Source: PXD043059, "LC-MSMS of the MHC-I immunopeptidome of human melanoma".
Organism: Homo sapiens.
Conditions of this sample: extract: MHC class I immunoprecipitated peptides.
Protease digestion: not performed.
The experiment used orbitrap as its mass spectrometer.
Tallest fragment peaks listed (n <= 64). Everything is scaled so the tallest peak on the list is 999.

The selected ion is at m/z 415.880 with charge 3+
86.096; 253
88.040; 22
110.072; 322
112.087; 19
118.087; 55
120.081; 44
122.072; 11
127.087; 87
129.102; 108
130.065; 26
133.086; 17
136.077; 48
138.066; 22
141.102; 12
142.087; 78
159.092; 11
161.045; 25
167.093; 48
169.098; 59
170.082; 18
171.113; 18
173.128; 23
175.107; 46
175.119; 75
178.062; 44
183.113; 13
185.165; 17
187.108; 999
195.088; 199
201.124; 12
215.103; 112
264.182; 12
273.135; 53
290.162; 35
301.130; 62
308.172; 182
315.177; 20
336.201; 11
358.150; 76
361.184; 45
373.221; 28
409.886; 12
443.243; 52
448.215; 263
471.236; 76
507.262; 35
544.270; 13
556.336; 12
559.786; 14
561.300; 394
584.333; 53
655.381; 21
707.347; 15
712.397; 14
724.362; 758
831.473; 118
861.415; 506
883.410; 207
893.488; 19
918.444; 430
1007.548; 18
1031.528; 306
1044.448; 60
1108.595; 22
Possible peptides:
1) DVIGHYISGER (99%)
Molecular formula: C54H84N16O18; Calculated mass: 1244.6149 Da; Protein match: Mitochondrial ubiquitin ligase activator of NFKB 1 (MUL1, Q969V5); Taxon: Homo sapiens; Measured neutral mass: 1244.618 Da; Residues whose order the peaks leave open: D1-V2, G9-E10
Ions assigned:
175.119 y1
361.184 y3
448.215 y4
561.300 y5
724.362 y6
861.415 y7
918.444 y8
1031.528 y9
215.103 b2
544.270 y5-NH3
507.262 y9-H2O++
88.040 a1
187.108 a2
167.093 int. GH-CO
171.113 int. IG
173.128 int. IS-CO
183.113 int. IS-H2O
195.088 int. GH
201.124 int. IS
273.135 int. HY-CO
301.130 int. HY
308.172 int. IGH
358.150 int. GHY
471.236 int. IGHY
86.096 imm L/I
110.072 imm H
112.087 imm R-NH3
136.077 imm Y